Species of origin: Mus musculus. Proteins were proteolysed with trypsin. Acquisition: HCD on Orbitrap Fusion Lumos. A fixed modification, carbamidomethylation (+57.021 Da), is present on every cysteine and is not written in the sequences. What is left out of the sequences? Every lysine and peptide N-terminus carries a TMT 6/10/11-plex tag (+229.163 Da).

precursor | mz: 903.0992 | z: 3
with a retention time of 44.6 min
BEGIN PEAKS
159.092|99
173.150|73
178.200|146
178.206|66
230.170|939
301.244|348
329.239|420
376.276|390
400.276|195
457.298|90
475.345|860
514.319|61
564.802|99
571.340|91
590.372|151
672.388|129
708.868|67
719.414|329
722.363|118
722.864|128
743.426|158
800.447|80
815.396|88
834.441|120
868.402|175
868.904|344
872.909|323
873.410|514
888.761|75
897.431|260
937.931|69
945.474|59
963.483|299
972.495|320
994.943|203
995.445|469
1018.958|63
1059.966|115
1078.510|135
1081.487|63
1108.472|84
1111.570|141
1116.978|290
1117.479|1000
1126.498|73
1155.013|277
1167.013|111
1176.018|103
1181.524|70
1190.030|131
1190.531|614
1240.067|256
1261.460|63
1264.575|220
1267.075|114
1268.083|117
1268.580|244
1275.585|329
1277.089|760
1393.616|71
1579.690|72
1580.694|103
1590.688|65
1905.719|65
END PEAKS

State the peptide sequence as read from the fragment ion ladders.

At charge 3+, a precursor m/z of 903.0992 gives a neutral mass of 2706.276 Da.

y ladder from the C-terminus, baseline water + proton = 19.018:
y1 376.276: +357.258 = K(+229.16)
y2 475.345: +99.069 = V
y3 590.372: +115.027 = D
y4 719.414: +129.042 = E
y5 834.441: +115.027 = D
y6 963.483: +129.042 = E
y7 1078.510: +115.027 = D
y? 1264.575: +186.065 = a gap consistent with W, or A + D, or E + G
y? 1393.616: +129.041 = E
y? 1579.690: +186.074 = W
From the last y ion up to MH+: 1127.59 = a gap, left open

b ions, from the N-terminus, starting at a proton (1.007):
b1 329.239: +328.232 = V with the terminal +229.16
b2 400.276: +71.037 = A
b3 457.298: +57.022 = G
b4 514.319: +57.021 = G
b5 571.340: +57.021 = G
b6 672.388: +101.048 = T
b7 743.426: +71.038 = A
b8 800.447: +57.021 = G
b10 972.495: +172.048 = a gap consistent with D + G

From b 972.495, y 1579.690 and the neutral mass: 156.11 = R

From these steps alone: VAGGGTAG<gap 172.048>RWE<gap 186.065>DEDEDVK.

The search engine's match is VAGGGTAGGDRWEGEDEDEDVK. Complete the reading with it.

Gap 172.048 -> GD (172.048)
Gap 186.065 -> GE (186.064)
Whole peptide: calculated 2706.277 Da, measured 2706.276.

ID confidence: 99%
Matched peaks: 1117.479 y19-NH3++; 230.170 tag ion; 475.345 y2; 1190.531 y8-NH3; 873.410 b16++ isotope; 995.445 b18++ isotope; 329.239 b1; 376.276 y1; 301.244 a1; 868.904 y12++ isotope; 719.414 y4; 872.909 b16++; 972.495 b10; 963.483 y6; 1116.978 b20++; 897.431 precursor-NH3+++; 1264.575 y9; 994.943 b18++; 400.276 b2; 868.402 y12++; 743.426 b7; 590.372 y3; 1111.570 b11-NH3; 1078.510 y7; 1190.030 y21++; 672.388 b6; 722.864 b13++ isotope; 834.441 y5; 722.363 b13++; 1059.966 y17-H2O++; 1580.694 y11 isotope; 564.802 b11++; 159.092 immonium W; 571.340 b5; 457.298 b3; 815.396 b15++; 1108.472 b20-NH3++; 800.447 b8; 1579.690 y11; 1393.616 y10; 1181.524 y21-NH3++; 514.319 b4; 945.474 y6-H2O